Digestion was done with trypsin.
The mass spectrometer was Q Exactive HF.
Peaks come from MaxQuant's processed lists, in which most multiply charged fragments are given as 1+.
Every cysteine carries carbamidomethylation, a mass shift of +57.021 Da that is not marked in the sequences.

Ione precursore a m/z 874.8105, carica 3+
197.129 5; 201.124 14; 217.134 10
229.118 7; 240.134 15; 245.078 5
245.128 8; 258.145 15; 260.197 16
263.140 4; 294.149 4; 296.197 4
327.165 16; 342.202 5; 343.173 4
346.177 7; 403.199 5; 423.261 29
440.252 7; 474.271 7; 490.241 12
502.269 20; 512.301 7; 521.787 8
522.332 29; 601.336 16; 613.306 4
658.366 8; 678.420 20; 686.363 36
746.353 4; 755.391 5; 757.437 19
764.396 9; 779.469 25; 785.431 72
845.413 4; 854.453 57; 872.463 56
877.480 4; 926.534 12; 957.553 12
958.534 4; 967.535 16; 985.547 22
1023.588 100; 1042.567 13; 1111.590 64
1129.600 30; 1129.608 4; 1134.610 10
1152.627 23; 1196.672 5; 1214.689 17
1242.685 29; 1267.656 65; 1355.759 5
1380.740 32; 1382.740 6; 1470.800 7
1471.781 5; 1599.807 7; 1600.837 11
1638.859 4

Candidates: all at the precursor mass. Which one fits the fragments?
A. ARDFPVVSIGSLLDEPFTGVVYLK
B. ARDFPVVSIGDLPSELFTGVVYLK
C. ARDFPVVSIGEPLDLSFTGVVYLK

Candidate A.

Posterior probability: 99%
Peak labels: 197.129 internal PV | 201.124 internal SI | 217.134 internal FP-CO | 229.118 internal LD | 240.134 internal SIG-H2O | 245.078 internal DE | 245.128 internal FP | 258.145 internal SIG | 260.197 y2+ | 263.140 internal VY | 294.149 b5++ | 296.197 internal PVV | 342.202 internal LLD | 343.173 b3+ | 346.177 internal PFT | 403.199 internal PFTG | 423.261 y3+ | 490.241 b4+ | 502.269 internal PFTGV | 512.301 y9++ | 521.787 b10++ | 522.332 y4+ | 601.336 internal PFTGVV | 658.366 a6+ | 678.420 y6+ | 686.363 b6+ | 757.437 a7+ | 779.469 y7+ | 785.431 b7+ | 854.453 b8-H2O+ | 872.463 b8+ | 926.534 y8+ | 957.553 a9+ | 967.535 b9-H2O+ | 985.547 b9+ | 1023.588 y9+ | 1042.567 b10+ | 1111.590 b11-H2O+ | 1129.600 b11+ | 1134.610 y10-H2O+ | 1152.627 y10+ | 1214.689 a12+ | 1242.685 b12+ | 1267.656 y11+ | 1355.759 b13+ | 1380.740 y12+ | 1470.800 b14+